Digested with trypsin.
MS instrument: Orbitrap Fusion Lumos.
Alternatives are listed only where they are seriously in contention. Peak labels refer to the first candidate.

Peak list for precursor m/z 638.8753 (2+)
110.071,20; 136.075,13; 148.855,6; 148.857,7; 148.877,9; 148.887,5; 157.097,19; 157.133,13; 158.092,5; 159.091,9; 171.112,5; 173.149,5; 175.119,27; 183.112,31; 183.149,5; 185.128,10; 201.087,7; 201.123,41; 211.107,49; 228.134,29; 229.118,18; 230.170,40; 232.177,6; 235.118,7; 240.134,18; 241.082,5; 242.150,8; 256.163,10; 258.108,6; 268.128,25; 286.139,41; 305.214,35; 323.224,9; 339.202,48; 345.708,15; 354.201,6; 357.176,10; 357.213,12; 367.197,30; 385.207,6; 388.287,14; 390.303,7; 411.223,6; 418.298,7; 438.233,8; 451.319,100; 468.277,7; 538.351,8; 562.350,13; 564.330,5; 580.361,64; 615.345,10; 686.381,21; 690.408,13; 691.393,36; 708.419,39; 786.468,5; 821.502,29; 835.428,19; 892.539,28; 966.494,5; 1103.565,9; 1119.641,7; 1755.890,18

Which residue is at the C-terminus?
K, lysine.

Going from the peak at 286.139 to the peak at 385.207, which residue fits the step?
With a residue mass of 99.068, valine (V) matches the gap of 99.068.

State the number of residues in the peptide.
It contains 9 residues.

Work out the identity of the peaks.
y1 at 451.319 | y2 at 580.361 | y3 at 708.419 | y4 at 821.502 | y5 at 892.539 | b2 at 229.118 | b3 at 286.139 | b4 at 385.207 | y2-H2O at 562.350 | y3-H2O at 690.408 | y3-NH3 at 691.393 | b2-H2O at 211.107 | b3-H2O at 268.128 | b4-H2O at 367.197 | b5-H2O at 438.233 | a2 at 201.123 | a4 at 357.213 | int(VG) at 157.097 | int(AL-CO) at 157.133 | int(VA) at 171.112 | int(AL) at 185.128 | int(GVA) at 228.134 | int(LQ) at 242.150 | int(VGV) at 256.163 | int(QE) at 258.108 | cleaved tag at 305.214

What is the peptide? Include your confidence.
{"EVGVALQEK[TMTpro]": 0.99}

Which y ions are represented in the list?
y1, y2, y3, y4 and y5.

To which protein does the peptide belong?
Aldo-keto reductase family 1 member B1 (Akr1b1, P45376), residues 54 to 62.

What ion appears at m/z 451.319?
The peak at m/z 451.319 is the ion y1, which here means the last residue (K), charge 1+.